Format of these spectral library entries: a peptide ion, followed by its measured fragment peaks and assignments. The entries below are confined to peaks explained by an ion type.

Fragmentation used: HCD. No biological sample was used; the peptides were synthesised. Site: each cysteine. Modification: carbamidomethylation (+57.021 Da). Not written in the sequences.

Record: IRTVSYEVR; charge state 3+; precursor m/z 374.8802
136.076,56 (imm. Y)
158.093,2 (y1-NH3)
173.129,4 (TV-CO internal)
175.119,9 (y1)
183.113,1 (TV-H2O internal)
186.123,2 (b3^2+)
193.113,7 (y3-H2O^2+)
201.124,2 (TV internal)
223.108,16 (SY-CO internal)
235.658,3 (b4^2+)
251.103,5 (SY internal)
253.166,5 (b2-NH3)
257.161,3 (y2-NH3)
270.168,3 (b5-H2O^2+)
270.193,4 (b2)
274.187,55 (y2)
274.645,2 (y4-H2O^2+)
279.174,20 (b5^2+)
283.650,22 (y4^2+)
293.113,3 (YE internal)
318.161,3 (y5-H2O^2+)
327.167,8 (y5^2+)
343.245,3 (a3)
351.701,2 (b6-H2O^2+)
353.230,1 (b3-H2O)
357.226,1 (RTV internal)
360.705,1 (b6^2+)
368.877,9 (parent-H2O^3+)
371.240,18 (b3)
380.145,1 (SYE internal)
385.220,14 (y3-H2O)
403.230,100 (y3)
442.314,8 (a4)
444.256,3 (RTVS internal)
470.309,42 (b4)
496.269,3 (y8-H2O^2+)
505.275,10 (y8^2+)
529.347,3 (a5)
539.331,23 (b5-H2O)
548.283,3 (y4-H2O)
557.341,54 (b5)
566.294,54 (y4)
635.315,9 (y5-H2O)
653.326,34 (y5)
692.409,2 (a6)
702.394,1 (b6-H2O)
720.404,10 (b6)
Probability correct: 0.99

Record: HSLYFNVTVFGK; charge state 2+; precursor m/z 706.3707
110.071,100 (imm. H)
120.081,38 (imm. F)
129.102,19 (y1-H2O)
130.086,11 (y1-NH3)
136.075,6 (imm. Y)
147.113,23 (y1)
173.129,6 (SL-CO internal)
186.124,11 (y2-H2O)
197.103,11 (a2)
201.123,9 (SL internal)
204.134,47 (y2)
207.088,6 (b2-H2O)
225.098,76 (b2)
320.169,7 (b3-H2O)
338.182,14 (b3)
351.202,69 (y3)
425.183,5 (YFN internal)
450.269,13 (y4)
472.734,17 (b8-H2O^2+)
481.738,9 (b8^2+)
483.236,4 (b4-H2O)
501.247,16 (b4)
551.319,18 (y5)
648.311,7 (b5)
650.384,5 (y6)
697.366,38 (parent-H2O^2+)
734.362,5 (a6)
762.352,21 (b6)
764.427,9 (y7)
843.421,4 (b7-H2O)
861.417,13 (b7)
911.498,16 (y8)
944.461,22 (b8-H2O)
962.477,10 (b8)
1043.535,20 (b9-H2O)
1061.548,8 (b9)
1074.564,18 (y9)
1187.636,20 (y10)
1208.616,5 (b10)
1274.675,22 (y11)
Probability correct: 0.99

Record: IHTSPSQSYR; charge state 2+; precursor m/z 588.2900
110.071,42 (imm. H)
175.118,10 (y1)
185.093,2 (SP internal)
223.154,11 (a2)
239.113,11 (HT internal)
251.150,71 (b2)
334.191,5 (b3-H2O)
352.198,8 (b3)
522.743,28 (y9-H2O^2+)
531.749,8 (y9^2+)
579.291,4 (parent-H2O^2+)
720.330,5 (y6-NH3)
737.358,30 (y6)
806.382,4 (y7-H2O)
807.362,4 (y7-NH3)
824.390,44 (y7)
907.427,14 (y8-H2O)
925.436,100 (y8)
Probability correct: 0.98